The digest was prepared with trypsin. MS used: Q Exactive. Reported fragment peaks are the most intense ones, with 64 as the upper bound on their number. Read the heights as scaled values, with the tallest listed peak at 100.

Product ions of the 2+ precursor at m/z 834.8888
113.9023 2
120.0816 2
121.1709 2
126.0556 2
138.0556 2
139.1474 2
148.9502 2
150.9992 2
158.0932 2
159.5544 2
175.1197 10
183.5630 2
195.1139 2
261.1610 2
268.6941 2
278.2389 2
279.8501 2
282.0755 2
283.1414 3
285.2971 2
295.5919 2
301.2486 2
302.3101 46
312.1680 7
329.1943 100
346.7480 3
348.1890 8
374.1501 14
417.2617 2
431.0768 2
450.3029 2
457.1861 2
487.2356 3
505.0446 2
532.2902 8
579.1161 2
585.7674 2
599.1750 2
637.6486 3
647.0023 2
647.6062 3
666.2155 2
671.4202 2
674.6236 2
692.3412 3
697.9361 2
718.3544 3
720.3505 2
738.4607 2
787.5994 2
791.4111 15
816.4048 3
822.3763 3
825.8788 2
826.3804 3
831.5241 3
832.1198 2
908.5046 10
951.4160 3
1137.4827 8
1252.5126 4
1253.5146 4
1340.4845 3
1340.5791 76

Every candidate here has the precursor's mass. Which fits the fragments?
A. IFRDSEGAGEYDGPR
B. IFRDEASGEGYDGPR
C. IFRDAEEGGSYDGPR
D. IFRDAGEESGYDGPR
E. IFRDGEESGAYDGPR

Candidate E.

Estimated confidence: secure, 99%
Ions assigned: imm F 120.0816; y1-NH3 158.0932; y1 175.1197; b2 261.1610; y3-NH3 312.1680; y3 329.1943; b3 417.2617; b4 532.2902; b6 718.3544; y8 822.3763; precursor-H2O^2+ 825.8788; precursor-NH3^2+ 826.3804; y9 951.4160; y11 1137.4827; y12 1252.5126; y12 M+1 1253.5146; b12 1340.5791